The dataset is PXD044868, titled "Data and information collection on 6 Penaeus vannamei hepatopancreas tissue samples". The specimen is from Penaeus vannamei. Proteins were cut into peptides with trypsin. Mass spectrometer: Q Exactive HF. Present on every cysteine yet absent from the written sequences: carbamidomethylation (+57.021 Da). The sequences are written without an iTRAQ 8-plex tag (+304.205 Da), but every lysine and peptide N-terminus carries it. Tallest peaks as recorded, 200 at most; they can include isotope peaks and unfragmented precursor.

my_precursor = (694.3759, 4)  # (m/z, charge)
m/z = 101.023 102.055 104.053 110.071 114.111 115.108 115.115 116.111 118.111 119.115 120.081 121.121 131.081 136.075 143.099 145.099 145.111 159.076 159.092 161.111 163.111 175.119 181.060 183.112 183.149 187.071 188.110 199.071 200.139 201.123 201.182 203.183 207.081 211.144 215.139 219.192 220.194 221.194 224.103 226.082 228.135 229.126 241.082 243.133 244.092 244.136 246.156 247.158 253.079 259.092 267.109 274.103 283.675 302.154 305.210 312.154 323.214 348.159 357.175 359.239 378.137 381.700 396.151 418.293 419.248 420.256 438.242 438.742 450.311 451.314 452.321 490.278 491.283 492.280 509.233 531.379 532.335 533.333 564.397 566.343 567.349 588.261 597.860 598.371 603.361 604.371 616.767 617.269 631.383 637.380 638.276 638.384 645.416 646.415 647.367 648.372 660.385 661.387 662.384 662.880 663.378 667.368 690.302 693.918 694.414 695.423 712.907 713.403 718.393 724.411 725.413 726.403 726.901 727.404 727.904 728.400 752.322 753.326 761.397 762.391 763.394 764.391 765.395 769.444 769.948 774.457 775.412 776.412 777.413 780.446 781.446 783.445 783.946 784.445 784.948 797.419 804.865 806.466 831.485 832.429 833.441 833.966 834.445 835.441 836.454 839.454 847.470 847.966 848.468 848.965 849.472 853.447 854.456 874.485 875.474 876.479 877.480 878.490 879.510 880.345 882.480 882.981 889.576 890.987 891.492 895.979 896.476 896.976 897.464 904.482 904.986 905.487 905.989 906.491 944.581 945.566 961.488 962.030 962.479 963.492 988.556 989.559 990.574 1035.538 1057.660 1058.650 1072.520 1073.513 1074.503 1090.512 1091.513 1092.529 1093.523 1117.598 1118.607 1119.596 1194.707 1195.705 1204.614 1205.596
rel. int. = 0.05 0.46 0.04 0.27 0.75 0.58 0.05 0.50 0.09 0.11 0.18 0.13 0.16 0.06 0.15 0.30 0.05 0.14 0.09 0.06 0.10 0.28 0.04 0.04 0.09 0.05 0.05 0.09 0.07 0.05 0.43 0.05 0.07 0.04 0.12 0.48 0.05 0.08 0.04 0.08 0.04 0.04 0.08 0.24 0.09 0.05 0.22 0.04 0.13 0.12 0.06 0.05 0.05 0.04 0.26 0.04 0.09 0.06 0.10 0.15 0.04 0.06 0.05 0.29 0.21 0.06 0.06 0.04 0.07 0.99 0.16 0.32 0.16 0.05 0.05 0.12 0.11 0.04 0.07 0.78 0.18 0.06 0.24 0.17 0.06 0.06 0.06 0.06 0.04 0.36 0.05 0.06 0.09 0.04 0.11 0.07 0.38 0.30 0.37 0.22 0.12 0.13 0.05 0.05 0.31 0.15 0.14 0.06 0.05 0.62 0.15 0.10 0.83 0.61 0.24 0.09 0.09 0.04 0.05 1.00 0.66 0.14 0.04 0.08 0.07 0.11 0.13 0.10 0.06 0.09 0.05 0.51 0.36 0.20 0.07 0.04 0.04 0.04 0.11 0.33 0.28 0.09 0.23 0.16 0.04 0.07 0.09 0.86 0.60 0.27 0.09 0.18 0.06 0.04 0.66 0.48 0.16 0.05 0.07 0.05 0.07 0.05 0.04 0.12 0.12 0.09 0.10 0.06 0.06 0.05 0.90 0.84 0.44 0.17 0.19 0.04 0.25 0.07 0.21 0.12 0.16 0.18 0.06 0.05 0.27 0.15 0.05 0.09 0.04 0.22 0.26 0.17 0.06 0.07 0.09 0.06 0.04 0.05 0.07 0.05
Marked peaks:
mz,ion
451.314,y1
904.986,b13++
847.966,b12++
905.487,b13++ iso1
726.901,b10++
566.343,y2
114.111,reporter
724.411,y4
727.404,b10++ iso1
848.468,b12++ iso1
115.108,reporter
783.445,b11++
116.111,reporter
102.055,immonium E
905.989,b13++ iso2
662.384,b9++
783.946,b11++ iso1
637.380,y3
418.293,b1
110.071,immonium H
848.965,b12++ iso2
1057.660,b7
305.210,intact tag
597.860,b8++
727.904,b10++ iso2
243.133,int EL
662.880,b9++ iso1
784.445,b11++ iso2
853.447,y5
567.349,y2 iso1
906.491,b13++ iso3
452.321,y1 iso1
131.081,int SA-CO
725.413,y4 iso1
159.076,int SA
121.121,reporter
663.378,b9++ iso2
259.092,int EE
531.379,b2
215.139,int EL-CO
774.457,b4
831.485,b5
119.115,reporter
357.175,int LNE
896.476,b13-H2O++ iso1
895.979,b13-H2O++
849.472,b12++ iso3
244.092,int NE
118.111,reporter
728.400,b10++ iso3
645.416,b3
226.082,int NE-H2O
241.082,int EE-H2O
839.454,b12-NH3++
200.139,int LN-CO
784.948,b11++ iso3
896.976,b13-H2O++ iso2
638.384,y3 iso1
854.456,y5 iso1
267.109,int HE
718.393,b10-NH3++
1195.705,b8 iso1
509.233,int IHEE
187.071,int EG
115.115,reporter
274.103,int SAD
396.151,int HEE
244.136,int EL iso1
283.675,y2++
378.137,int HEE-H2O
1194.707,b8
646.415,b3 iso1
228.135,int LN
Candidate: LLNEGLIHEELENIESADK - high, 99%
Mass error: -7.7 ppm | Explained intensity: 53% | Bonds covered: 17 of 18 | Source protein: Signal recognition particle subunit SRP68 (C7M84_023633, A0A423U3B7) | Location: 282-300 | Residues whose order the peaks leave open: none